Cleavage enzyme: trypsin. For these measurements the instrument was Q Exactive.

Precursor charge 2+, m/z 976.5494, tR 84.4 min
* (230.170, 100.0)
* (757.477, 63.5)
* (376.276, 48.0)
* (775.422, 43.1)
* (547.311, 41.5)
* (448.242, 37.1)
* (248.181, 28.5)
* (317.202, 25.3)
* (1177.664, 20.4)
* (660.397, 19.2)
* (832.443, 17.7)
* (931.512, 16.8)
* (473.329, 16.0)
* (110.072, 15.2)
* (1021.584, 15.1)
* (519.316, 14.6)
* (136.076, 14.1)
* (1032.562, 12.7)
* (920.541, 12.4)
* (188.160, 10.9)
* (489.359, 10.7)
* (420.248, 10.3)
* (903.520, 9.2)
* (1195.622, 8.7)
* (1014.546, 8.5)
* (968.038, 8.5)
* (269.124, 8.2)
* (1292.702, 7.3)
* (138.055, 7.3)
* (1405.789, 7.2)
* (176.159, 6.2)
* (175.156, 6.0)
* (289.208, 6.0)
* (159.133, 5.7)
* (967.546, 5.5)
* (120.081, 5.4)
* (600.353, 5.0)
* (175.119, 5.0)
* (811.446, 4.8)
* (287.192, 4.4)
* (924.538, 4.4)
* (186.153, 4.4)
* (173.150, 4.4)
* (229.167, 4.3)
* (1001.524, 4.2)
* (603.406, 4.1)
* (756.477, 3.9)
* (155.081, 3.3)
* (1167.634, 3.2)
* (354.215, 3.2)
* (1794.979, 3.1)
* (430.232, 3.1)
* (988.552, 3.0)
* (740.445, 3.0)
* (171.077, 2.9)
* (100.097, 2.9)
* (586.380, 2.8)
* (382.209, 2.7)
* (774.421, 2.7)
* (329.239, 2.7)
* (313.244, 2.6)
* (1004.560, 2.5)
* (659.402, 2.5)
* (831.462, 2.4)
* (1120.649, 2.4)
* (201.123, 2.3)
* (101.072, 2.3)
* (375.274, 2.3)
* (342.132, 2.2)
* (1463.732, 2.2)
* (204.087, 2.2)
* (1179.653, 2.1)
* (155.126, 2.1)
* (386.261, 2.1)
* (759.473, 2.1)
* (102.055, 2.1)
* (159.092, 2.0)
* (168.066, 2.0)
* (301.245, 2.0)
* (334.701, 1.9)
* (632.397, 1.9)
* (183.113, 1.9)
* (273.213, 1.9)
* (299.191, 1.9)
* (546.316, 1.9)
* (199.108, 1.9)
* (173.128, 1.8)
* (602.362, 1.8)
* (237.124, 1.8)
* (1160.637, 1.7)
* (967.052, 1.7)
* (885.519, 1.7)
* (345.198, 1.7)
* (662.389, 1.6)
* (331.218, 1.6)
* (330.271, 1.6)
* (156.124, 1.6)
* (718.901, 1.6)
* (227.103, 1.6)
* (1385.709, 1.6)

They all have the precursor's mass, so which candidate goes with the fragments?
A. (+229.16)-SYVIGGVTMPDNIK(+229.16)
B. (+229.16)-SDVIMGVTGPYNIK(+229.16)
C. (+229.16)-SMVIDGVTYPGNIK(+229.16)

C: (+229.16)-SMVIDGVTYPGNIK(+229.16).

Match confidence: 0.99
Fragment ions: 376.276 [y1]; 489.359 [y2]; 603.406 [y3]; 757.477 [y5]; 920.541 [y6]; 1021.584 [y7]; 1120.649 [y8]; 1292.702 [y10]; 1405.789 [y11]; 317.202 [b1]; 448.242 [b2]; 547.311 [b3]; 660.397 [b4]; 775.422 [b5]; 832.443 [b6]; 931.512 [b7]; 1032.562 [b8]; 1195.622 [b9]; 1463.732 [b12]; 586.380 [y3-NH3]; 740.445 [y5-NH3]; 903.520 [y6-NH3]; 1004.560 [y7-NH3]; 430.232 [b2-H2O]; 1014.546 [b8-H2O]; 289.208 [a1]; 420.248 [a2]; 519.316 [a3]; 632.397 [a4]; 1167.634 [a9]; 967.546 [precursor-H2O^2+]; 968.038 [precursor-NH3^2+]; 155.081 [int PG]; 173.128 [int VT-CO]; 183.113 [int VT-H2O]; 201.123 [int VT]; 269.124 [int PGN]; 382.209 [int PGNI]; 136.076 [imm. Y]; 230.170 [tag ion]